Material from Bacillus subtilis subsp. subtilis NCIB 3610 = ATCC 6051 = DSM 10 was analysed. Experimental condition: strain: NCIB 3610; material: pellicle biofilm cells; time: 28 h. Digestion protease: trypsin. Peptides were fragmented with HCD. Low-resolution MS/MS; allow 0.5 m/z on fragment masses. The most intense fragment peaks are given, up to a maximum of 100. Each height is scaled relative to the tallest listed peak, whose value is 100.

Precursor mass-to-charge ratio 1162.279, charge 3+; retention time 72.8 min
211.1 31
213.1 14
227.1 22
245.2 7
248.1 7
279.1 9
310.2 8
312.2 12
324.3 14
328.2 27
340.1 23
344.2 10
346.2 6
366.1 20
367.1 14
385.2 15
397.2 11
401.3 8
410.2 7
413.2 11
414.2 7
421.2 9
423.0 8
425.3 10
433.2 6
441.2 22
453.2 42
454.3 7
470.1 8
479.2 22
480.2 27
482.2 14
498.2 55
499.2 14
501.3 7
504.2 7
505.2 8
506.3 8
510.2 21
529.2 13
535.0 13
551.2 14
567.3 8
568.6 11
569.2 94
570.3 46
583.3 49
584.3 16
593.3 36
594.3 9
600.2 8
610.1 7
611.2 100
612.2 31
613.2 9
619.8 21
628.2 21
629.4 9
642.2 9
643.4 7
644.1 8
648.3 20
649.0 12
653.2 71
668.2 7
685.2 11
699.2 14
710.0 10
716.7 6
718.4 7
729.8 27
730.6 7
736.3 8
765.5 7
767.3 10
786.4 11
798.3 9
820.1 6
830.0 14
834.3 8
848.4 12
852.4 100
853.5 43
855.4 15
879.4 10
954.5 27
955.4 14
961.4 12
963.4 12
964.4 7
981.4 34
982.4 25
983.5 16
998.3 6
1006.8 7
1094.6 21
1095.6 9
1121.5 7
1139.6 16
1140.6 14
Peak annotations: 248.1 -> y2, 385.2 -> y3, 569.2 -> y5, 668.2 -> y6, 852.4 -> y8, 981.4 -> y9, 1094.6 -> y10, 328.2 -> b3, 441.2 -> b4, 498.2 -> b5, 611.2 -> b6, 855.4 -> b8, 954.5 -> b9, 786.4 -> b16++, 830.0 -> b17++, 551.2 -> y5-H2O, 834.3 -> y8-H2O, 963.4 -> y9-H2O, 480.2 -> b5-H2O, 593.3 -> b6-H2O, 1121.5 -> b12-H2O, 583.3 -> a6, 1139.6 -> b12 or b22++, 499.2 -> b5 isotope, 570.3 -> y5 isotope, 594.3 -> b6-H2O isotope, 612.2 -> b6 isotope, 853.5 -> y8 isotope, 955.4 -> b9 isotope, 964.4 -> y9-H2O isotope, 982.4 -> y9 isotope
Assignment: TPELGIPFVGGAVGYLSYDMIPLIEPSVPSHTK 99%
PTMs: none; Elemental formula: C162H250N36O47S; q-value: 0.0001; From protein: Anthranilate synthase component 1 (trpE, P03963); Precursor neutral mass: 3483.815 Da; Order not shown by the fragments: T1-E3, P7-F8, G10-L16, Y18-L23, P26-S27, P29-S30, T32-K33